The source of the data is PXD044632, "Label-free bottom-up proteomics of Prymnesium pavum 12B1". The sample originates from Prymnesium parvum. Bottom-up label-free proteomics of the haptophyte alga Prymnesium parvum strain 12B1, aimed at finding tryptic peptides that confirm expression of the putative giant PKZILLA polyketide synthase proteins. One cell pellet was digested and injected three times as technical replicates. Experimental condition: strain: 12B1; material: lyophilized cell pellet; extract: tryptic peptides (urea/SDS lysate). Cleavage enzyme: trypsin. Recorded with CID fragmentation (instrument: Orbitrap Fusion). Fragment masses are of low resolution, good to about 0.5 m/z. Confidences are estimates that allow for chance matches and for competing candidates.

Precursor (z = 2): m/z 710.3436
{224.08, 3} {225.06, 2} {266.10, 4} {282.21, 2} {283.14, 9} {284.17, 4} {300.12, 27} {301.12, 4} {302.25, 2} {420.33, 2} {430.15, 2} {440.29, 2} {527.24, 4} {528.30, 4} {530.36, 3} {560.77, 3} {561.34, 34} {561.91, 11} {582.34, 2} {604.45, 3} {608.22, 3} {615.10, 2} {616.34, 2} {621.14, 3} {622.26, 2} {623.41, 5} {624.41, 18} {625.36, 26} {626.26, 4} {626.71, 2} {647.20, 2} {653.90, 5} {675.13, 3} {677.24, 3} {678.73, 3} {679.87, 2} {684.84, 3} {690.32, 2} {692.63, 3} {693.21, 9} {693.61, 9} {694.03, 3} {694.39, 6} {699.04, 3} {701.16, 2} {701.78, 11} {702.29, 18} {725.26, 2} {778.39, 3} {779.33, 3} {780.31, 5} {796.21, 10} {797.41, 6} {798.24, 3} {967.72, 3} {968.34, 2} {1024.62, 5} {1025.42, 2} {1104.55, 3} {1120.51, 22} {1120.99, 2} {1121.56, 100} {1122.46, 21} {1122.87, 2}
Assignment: NGQPGPSSAPPPADK
Match probability: 90%
Lower-ranked matches: none close
Modified residues: none | Theoretical neutral mass: 1418.6790 Da | Intensity explained: 27% | Bond coverage: 5 of 14 | Protein: V-SNARE coiled-coil homology domain-containing protein (AB1Y20_018651, A0AB34JQJ9) | Protein positions: 5-19 | Protein's organism: Prymnesium parvum | Observed mass: 1418.673 Da | Residues whose order the peaks leave open: N1-Q3, P4-S8, P12-K15
Annotation: y4 at 430.15, y5 +P at 527.24, y6 +P at 624.41, y12 at 1120.51, y12^2 at 560.77, b3 +NGQ at 300.12, b8 at 725.26, b9 +A at 796.21, y7-H2O at 677.24, b3-H2O at 282.21, b3-NH3 at 283.14, b7-NH3 at 621.14, b9-H2O at 778.39, b9-NH3 at 779.33, prec-NH3^2 at 702.29